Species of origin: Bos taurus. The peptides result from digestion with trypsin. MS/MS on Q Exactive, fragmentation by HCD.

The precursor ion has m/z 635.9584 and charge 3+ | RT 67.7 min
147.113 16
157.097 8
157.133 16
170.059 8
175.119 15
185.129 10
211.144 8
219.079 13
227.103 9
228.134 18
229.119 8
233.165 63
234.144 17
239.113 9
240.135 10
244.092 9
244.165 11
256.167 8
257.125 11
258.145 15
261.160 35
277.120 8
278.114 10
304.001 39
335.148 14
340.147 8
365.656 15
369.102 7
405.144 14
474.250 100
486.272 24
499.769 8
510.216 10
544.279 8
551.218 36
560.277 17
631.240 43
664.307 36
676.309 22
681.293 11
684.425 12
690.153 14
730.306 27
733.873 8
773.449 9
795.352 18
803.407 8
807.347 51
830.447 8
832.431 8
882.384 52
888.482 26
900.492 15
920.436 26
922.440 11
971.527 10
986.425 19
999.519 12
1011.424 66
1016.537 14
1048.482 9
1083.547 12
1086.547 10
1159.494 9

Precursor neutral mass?
Take the m/z, subtract 1.00728, multiply what remains by 3, and you get 1904.853 Da.

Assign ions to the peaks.
175.119,y1 +R
474.250,y4 +PAM
676.309,y6 +SD
807.347,y7 +M
920.436,y8 +I
1048.482,y9 +Q
219.079,b2 +AM(ox)
405.144,b4 +AD
631.240,b6 +PE
730.306,b7 +V
986.425,b9 +QQ

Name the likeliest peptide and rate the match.
AM(ox)ADPEVQQIMSDPAMR
Estimated probability: 0.99
Probably co-isolated: GVVQDLQQAVSK (2+, m/z 636.35): y1 147.113, b2 157.097, y2 234.144, b3 256.167, y7 773.449, y8 888.482, y9 1016.537